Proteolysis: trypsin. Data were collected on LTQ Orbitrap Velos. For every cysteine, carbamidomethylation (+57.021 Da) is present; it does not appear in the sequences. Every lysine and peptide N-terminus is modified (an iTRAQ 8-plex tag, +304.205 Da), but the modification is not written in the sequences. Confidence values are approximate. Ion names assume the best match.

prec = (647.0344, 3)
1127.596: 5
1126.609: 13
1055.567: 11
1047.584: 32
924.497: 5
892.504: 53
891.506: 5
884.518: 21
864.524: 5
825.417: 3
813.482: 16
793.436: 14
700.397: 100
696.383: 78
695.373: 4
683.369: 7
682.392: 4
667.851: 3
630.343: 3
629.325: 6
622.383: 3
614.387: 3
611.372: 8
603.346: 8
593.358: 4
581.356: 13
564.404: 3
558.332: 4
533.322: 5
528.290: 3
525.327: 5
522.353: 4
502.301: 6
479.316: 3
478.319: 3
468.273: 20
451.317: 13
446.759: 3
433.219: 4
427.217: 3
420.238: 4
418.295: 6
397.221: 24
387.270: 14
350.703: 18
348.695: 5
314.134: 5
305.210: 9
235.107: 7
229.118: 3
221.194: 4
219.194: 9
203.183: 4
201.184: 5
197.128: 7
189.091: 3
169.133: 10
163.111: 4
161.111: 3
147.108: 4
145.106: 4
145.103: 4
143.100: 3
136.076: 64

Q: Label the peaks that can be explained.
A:
y3	387.270
y4	502.301
y5	603.346
y6	700.397
y6++	350.703
y7	813.482
y8	884.518
y9	1047.584
b1	468.273
b2	581.356
b3	696.383
b4	793.436
b5	892.504
b6	1055.567
b7	1126.609
y6-H2O	682.392
y6-NH3	683.369
PV-CO internal	169.133
PV internal	197.128
ID internal	229.118
YA internal	235.107
PTD internal	314.134
LPTD internal	427.217
imm Y	136.076
whole tag	305.210

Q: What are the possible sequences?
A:
- YIDPVYALPTDIVR [very high]

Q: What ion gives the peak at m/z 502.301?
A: It is y4 at m/z 502.301: the last 4 residues (DIVR), charge 1+.

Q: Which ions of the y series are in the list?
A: y3, y4, y5, y6, y7, y8 and y9.

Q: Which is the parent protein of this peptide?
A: Geranylgeranyl transferase type-2 subunit beta (PHATRDRAFT_28577, B7G2W5), residues 359 to 372.

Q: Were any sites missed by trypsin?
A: No, none.